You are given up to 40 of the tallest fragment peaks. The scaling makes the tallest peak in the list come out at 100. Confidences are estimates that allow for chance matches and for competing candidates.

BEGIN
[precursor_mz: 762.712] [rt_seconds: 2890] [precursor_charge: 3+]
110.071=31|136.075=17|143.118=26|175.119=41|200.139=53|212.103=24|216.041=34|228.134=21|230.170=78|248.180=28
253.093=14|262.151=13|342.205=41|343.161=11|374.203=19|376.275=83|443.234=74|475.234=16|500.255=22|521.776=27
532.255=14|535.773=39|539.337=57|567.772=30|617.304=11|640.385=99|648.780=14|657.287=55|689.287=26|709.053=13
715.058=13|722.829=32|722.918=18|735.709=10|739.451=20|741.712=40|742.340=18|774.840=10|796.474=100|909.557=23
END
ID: (tmt)-M(ox)RVDSDNAY(ph)IGVTYK(tmt)
Posterior probability: 99%
Calculated monoisotopic mass: 2285.1169 Da | Share of listed intensity explained: 47% | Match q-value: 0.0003 | Species: Homo sapiens | Order taken from the database: M1-D4, S5-D6
Assignments: {"136.075": "imm. Y", "216.041": "imm. Y(ph)", "230.170": "intact tag", "374.203": "b4 2+", "376.275": "y1", "475.234": "b6 2+", "532.255": "b7 2+", "539.337": "y2", "567.772": "b8 2+", "640.385": "y3", "689.287": "b9 2+", "739.451": "y4", "796.474": "y5", "909.557": "y6"}

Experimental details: Taxon: Homo sapiens. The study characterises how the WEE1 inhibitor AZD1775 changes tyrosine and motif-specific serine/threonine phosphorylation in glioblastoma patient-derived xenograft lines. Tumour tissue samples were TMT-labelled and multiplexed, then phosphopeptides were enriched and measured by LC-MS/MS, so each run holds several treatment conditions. Recorded for this sample: strain: patient-derived xenograft line GBM12; material: glioblastoma xenograft tumour tissue; health: glioblastoma; method: TMT10plex labelling. Cleavage enzyme: trypsin. How were the ions fragmented? By HCD.